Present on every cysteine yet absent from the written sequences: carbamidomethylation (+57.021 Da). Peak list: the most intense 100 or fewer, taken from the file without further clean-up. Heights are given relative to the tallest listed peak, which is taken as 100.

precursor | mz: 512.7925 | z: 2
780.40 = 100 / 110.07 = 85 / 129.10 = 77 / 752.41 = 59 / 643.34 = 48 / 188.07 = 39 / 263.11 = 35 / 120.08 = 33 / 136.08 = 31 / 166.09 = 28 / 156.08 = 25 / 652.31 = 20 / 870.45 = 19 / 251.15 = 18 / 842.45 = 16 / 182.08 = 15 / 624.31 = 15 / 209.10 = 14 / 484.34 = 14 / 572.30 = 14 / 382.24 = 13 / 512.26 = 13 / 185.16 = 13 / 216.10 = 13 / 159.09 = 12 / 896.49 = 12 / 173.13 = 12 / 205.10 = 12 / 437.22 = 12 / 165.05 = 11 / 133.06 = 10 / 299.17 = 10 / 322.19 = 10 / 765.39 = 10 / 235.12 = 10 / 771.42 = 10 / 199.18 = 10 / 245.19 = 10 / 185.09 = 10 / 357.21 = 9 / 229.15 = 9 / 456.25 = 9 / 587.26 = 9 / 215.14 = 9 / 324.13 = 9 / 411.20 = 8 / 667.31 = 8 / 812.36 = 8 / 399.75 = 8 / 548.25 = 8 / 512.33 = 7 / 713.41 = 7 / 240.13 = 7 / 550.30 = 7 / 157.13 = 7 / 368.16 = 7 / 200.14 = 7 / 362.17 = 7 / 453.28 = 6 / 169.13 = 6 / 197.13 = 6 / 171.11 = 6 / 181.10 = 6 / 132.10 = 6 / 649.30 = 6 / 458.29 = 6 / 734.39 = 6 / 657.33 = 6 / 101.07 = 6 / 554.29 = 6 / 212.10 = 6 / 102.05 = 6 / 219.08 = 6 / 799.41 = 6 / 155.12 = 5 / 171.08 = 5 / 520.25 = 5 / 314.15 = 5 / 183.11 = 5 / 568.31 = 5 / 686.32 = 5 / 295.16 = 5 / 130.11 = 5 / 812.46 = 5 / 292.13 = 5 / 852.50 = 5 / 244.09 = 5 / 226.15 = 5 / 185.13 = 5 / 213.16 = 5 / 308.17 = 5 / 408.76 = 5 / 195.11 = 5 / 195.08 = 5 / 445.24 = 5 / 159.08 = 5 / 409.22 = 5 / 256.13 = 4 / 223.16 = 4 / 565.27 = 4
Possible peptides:
  KSQLDAHIL (confident)
Formula: C45H77N13O14
Error: -0.8 ppm
Explained intensity: 32%
Bonds covered: 6 of 8
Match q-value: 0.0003
Protein: COP9 signalosome complex subunit 5 (csn-5, P91001)
Observed mass: 1023.570 Da
Order not shown by the fragments: S2-L4
Peak annotations: {"101.07": "immonium Q", "110.07": "immonium H", "132.10": "y1+", "245.19": "y2+", "322.19": "internal AHI", "324.13": "internal DAH", "382.24": "y3+", "437.22": "internal LDAH", "453.28": "y4+", "550.30": "y5-H2O+", "554.29": "b5-H2O+", "568.31": "y5+", "572.30": "b5+", "643.34": "b6+", "752.41": "a7+", "780.40": "b7+", "896.49": "y8+"}

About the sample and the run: The sample is from Caenorhabditis elegans. Proteins were proteolysed with chymotrypsin.